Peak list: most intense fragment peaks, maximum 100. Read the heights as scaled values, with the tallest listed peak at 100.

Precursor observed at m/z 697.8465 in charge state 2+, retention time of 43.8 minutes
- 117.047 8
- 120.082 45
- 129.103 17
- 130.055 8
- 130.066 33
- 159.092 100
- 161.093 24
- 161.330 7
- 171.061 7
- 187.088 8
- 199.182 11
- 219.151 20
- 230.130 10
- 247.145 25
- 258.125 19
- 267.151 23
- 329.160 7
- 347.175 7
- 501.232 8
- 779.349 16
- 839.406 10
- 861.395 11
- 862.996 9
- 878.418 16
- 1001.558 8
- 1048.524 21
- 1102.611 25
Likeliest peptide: VFMTGNEVVAWAA 90%
Mods: none
Formula: C64H95N15O18S
Calculated mass: 1393.6700 Da
Mass error: +6.0 ppm
Explained intensity: 62%
Cleavages seen: 5 of 12
Precursor neutral mass: 1393.678 Da
Termini: one end was not made by the enzyme
Order not fixed by the main ion series: V1-F2, M3-E7, V9-A10
Fragment matches: y2 at 161.093 | y3 at 347.175 | b2 at 247.145 | b7 at 779.349 | b8 at 878.418 | b10 at 1048.524 | b8-NH3 at 861.395 | a2 at 219.151 | internal-AW-CO at 230.130 | internal-AW at 258.125 | Imm-F at 120.082 | Imm-W at 159.092

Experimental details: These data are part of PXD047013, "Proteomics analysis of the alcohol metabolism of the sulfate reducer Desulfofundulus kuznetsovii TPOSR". Taxonomy: Desulfofundulus sp. TPOSR. Experimental condition: strain: TPOSR (DSM 110707); genome: GCF_011393055.1; material: cells; treatment: lactate (20 mM) as electron donor; time: mid-exponential phase. enzyme=trypsin. The measurements used Orbitrap Exploris 480 as the mass spectrometer and HCD for fragmentation.